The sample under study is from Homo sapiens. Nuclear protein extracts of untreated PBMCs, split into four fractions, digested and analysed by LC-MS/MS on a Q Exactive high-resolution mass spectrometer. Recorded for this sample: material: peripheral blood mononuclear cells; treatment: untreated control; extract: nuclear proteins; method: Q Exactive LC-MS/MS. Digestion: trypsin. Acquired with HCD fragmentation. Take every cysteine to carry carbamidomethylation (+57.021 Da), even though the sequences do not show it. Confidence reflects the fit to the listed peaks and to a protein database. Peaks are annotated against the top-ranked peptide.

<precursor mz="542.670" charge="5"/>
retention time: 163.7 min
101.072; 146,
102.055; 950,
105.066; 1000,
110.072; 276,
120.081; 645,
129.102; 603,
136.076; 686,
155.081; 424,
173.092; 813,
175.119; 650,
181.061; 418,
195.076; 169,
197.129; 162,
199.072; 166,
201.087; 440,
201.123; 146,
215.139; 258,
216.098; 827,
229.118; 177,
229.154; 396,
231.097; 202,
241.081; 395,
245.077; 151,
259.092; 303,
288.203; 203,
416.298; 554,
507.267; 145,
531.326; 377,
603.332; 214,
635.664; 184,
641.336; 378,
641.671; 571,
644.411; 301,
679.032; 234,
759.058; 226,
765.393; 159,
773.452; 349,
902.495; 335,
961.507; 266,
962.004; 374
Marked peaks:
ion	m/z
Imm-Q	101.072
Imm-E	102.055
Imm-Y	136.076
y1	175.119
b2-NH3	199.072
b2	216.098
y2	288.203
y3	416.298
y8-H2O 2+	507.267
y4	531.326
y14 3+	603.332
y15 3+	641.671
y5	644.411
y18 3+	765.393
y6	773.452
y7	902.495
y15 2+	962.004
Putative IDs:
1) SQAEEEIDEIRKSYQ(deam)EELDKLR (0.85)
2) SQAEEEIDEIRKSYQEELDKLR picked at isotope +1 (0.10)
Either deamidation, or the instrument picked a heavier isotope.
Modified residues: deamidation on Q15
Calculated mass: 2708.3141 Da
Intensity explained: 46%
Protein: FK506-binding protein 15 (FKBP15, Q5T1M5)
Protein positions: 755-776
Protein's organism: Homo sapiens
Residues the ladder does not order: S1-Q2, A3-E4, E5-I7, E9-Q15